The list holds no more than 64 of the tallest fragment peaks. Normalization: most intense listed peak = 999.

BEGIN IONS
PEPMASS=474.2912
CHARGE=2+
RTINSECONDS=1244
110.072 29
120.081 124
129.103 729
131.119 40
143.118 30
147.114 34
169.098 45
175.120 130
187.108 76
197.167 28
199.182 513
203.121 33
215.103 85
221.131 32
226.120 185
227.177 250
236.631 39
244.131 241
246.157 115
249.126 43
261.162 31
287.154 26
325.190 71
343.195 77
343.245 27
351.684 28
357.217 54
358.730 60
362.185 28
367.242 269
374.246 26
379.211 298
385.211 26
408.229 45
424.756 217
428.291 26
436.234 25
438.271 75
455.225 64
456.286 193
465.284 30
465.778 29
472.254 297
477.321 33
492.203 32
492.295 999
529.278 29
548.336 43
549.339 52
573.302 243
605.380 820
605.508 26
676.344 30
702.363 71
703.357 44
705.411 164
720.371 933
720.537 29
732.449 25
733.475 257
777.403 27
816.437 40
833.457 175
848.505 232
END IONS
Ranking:
  VDKIIGFR	99%
PTMs: none; Chemical formula: C44H74N12O11; Bond coverage: 6 of 7; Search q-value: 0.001; Source protein: Thioredoxin (DEACI_2381, A0A8S0WP64); Species: Acididesulfobacillus acetoxydans; Precursor neutral mass: 946.568 Da; Specificity: one end was not made by the enzyme
What each peak is:
  175.120 y1+
  379.211 y3+
  492.295 y4+
  605.380 y5+
  733.475 y6+
  367.242 y6++
  848.505 y7+
  424.756 y7++
  215.103 b2+
  456.286 b4+
  362.185 y3-NH3+
  358.730 y6-NH3++
  325.190 b3-H2O+
  438.271 b4-H2O+
  187.108 a2+
  428.291 a4+
  465.284 prec-H2O++
  465.778 prec-NH3++
  199.182 internal II-CO
  227.177 internal II
  244.131 internal DK
  357.217 internal DKI
  120.081 immonium F

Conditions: The sample originates from Acididesulfobacillus acetoxydans. The sample: strain: DSM 29876; material: cells; medium: anoxic basal medium with glycerol and yeast extract; time: mid-exponential phase; treatment: nitrate as electron acceptor (20 mM nitrate). Proteins were digested with trypsin. Mass spectrometer Orbitrap Exploris 480, fragmentation HCD.